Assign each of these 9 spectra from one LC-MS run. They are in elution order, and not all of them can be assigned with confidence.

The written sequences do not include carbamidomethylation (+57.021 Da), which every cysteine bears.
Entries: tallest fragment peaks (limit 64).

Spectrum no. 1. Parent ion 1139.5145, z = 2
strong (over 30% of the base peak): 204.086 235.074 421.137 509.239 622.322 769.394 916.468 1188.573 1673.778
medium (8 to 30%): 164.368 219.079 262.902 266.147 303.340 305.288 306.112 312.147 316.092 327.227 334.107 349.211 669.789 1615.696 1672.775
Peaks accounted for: -
ID: none found

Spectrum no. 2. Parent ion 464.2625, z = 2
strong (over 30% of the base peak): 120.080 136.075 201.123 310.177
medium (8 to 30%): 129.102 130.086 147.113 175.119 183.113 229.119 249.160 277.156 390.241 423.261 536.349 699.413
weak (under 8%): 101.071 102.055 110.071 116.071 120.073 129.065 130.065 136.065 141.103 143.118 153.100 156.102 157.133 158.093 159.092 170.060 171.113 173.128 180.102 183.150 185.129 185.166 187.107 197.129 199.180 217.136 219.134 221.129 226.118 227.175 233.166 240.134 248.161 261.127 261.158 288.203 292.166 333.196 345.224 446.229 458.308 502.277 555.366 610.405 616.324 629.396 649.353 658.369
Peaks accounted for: -
ID: no peptide assigned

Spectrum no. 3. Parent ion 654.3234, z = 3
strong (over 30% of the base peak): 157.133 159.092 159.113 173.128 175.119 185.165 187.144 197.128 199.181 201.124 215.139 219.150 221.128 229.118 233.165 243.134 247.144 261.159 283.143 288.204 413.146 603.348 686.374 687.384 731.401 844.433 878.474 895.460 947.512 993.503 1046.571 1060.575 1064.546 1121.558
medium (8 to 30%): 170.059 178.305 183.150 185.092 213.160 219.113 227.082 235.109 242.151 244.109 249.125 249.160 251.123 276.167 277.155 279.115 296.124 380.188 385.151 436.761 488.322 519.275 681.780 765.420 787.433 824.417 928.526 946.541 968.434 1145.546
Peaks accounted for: -
ID: no confident match

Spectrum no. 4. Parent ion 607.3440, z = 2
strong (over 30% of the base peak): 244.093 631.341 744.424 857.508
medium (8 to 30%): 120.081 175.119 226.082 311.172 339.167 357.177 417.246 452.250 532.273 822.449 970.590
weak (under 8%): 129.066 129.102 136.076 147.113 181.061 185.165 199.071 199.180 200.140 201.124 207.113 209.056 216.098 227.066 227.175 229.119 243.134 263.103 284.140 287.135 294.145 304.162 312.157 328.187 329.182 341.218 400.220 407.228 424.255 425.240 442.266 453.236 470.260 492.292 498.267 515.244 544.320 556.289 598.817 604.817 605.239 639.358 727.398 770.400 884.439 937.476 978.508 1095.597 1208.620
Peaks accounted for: -
ID: not identified

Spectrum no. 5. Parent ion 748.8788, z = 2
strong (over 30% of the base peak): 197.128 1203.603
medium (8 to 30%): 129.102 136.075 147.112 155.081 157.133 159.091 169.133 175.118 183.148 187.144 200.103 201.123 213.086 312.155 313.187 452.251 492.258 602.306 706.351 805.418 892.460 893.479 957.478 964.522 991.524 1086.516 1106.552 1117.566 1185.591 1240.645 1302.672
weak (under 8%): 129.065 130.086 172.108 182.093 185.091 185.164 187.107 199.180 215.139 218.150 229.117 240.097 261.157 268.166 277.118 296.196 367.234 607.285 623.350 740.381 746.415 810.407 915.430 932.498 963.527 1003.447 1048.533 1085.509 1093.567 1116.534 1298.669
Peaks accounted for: -
ID: unidentified

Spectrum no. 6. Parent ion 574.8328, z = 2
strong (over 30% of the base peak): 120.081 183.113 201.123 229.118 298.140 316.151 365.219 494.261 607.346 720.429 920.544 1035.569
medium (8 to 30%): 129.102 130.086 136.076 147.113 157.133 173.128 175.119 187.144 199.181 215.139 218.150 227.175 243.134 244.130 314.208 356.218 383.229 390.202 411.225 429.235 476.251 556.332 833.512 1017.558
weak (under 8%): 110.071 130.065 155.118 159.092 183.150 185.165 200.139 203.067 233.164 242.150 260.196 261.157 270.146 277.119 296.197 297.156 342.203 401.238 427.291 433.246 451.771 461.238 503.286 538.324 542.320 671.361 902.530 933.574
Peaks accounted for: -
ID: no peptide assigned

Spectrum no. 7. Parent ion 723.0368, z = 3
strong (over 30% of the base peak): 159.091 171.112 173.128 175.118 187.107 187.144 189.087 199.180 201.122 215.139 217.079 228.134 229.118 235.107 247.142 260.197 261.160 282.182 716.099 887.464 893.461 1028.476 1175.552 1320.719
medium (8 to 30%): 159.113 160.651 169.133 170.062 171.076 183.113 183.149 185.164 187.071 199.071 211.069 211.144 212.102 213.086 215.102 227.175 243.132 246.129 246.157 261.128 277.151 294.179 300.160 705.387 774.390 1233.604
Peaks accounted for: -
ID: not identified

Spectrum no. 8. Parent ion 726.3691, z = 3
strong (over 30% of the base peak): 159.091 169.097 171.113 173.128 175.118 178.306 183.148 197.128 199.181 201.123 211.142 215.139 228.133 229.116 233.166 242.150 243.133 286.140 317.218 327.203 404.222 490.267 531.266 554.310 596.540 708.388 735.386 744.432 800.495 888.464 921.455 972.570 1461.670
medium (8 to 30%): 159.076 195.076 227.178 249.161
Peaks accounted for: -
ID: not identified

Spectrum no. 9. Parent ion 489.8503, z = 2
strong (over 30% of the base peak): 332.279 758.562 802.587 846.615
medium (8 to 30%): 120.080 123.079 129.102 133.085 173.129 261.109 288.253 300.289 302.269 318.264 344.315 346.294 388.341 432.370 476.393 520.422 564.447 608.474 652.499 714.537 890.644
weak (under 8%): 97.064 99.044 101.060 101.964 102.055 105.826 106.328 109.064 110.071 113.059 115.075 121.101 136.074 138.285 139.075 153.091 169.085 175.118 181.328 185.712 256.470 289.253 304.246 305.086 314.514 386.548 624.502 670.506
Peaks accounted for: -
ID: unknown

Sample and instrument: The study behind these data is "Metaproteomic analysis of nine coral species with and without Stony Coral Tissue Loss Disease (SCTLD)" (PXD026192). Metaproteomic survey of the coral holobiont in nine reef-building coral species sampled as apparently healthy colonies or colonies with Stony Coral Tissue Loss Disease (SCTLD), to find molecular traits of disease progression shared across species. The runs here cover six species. Conditions of this sample: organism: Dichocoenia stokesii; material: coral nubbin (tissue with skeleton). The proteins had been digested by trypsin. Instrument for these spectra: Orbitrap Fusion Lumos.